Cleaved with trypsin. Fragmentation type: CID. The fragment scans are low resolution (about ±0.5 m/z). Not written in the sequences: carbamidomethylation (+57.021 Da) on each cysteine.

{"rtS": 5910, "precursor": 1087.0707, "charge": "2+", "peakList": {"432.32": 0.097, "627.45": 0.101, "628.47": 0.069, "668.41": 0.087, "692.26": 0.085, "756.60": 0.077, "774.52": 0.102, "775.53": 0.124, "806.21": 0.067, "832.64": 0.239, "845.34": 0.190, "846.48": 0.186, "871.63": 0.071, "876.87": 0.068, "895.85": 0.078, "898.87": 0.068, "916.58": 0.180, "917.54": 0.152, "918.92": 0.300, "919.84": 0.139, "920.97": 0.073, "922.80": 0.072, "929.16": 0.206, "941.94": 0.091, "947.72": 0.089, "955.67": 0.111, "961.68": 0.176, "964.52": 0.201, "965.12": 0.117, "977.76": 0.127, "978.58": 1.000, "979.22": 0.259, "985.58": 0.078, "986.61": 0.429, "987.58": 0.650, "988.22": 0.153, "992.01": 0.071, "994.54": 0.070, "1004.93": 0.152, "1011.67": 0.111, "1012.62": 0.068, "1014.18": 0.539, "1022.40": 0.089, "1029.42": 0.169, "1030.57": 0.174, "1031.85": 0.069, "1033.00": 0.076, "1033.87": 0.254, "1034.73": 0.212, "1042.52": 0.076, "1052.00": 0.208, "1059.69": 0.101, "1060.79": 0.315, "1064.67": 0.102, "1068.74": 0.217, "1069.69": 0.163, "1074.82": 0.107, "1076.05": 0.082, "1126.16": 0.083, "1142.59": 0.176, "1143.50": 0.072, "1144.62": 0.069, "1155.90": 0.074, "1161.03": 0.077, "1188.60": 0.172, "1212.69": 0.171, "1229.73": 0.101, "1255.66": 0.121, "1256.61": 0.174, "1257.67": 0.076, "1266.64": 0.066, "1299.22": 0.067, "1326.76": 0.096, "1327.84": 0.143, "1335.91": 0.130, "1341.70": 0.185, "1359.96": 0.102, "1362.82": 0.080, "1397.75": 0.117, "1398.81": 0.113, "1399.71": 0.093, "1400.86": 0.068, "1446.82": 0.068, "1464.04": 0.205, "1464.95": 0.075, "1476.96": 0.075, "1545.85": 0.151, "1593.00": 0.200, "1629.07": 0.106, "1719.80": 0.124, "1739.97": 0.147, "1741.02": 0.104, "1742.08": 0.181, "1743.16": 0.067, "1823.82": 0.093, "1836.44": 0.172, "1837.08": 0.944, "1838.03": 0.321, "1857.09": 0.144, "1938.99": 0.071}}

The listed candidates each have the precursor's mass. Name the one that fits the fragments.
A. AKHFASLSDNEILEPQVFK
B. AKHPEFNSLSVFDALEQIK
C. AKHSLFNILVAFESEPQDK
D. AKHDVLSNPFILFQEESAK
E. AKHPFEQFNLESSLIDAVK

E
Number of matched b and y ions: 6 for A, 8 for B, 8 for C, 11 for D and 24 for E.

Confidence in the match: very high
Ion assignments: 432.32 [y4], 668.41 [y12++], 832.64 [y8], 871.63 [b15++], 929.16 [b16++], 961.68 [y9], 978.58 [y17-H2O++], 985.58 [b8], 987.58 [y17++], 1014.18 [b18++], 1074.82 [y10], 1212.69 [b10], 1335.91 [y12], 1341.70 [b11], 1446.82 [y13-NH3], 1464.04 [y13], 1464.95 [y13 iso1], 1593.00 [y14], 1629.07 [b14], 1739.97 [y15], 1741.02 [y15 iso1], 1742.08 [b15], 1743.16 [b15 iso1], 1837.08 [y16], 1838.03 [y16 iso1], 1857.09 [b16]